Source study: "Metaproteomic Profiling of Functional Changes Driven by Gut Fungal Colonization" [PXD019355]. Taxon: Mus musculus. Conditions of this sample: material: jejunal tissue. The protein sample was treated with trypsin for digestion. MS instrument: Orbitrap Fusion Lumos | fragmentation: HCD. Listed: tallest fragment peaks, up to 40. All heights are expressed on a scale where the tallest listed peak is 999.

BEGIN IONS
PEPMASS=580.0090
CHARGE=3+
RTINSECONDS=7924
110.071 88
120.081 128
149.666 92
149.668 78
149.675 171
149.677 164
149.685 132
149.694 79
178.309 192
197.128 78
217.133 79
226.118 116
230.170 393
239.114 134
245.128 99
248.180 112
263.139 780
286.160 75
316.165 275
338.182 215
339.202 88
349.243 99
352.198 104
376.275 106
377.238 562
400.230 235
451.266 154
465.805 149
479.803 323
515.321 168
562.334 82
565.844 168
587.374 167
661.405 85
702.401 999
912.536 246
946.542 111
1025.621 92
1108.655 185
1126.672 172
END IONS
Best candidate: (tmt)-FPLDPLITHVLPF
Probability correct: 0.99
Not ruled out: n/a
Modifications: a TMT 6/10/11-plex tag on the N-terminus | Molecular formula: C84[13C]4H133N16[15N]O19 | Theoretical neutral mass: 1737.0068 Da | Error: -0.9 ppm | Bond coverage: 7 of 12 | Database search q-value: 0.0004 | From protein: Alcohol dehydrogenase 1 (Adh1, P00329) | Species: Mus musculus | Neutral mass: 1737.005 Da | Specificity: one end was not made by the enzyme | Residues whose order the peaks leave open: P2-L3, P5-L6, H9-L11, P12-F13
Fragment ions: 702.401 [b4] | 263.139 [y2] | 377.238 [b1] | 230.170 [tag ion] | 912.536 [b6] | 338.182 [THV internal] | 1108.655 [b8-H2O] | 1126.672 [b8] | 587.374 [b3] | 451.266 [ITHV internal] | 239.114 [TH internal] | 120.081 [imm. F] | 352.198 [ITH internal] | 245.128 [y2-H2O] | 349.243 [a1] | 1025.621 [b7] | 110.071 [imm. H] | 661.405 [PLITHV internal] | 562.334 [PLITH internal]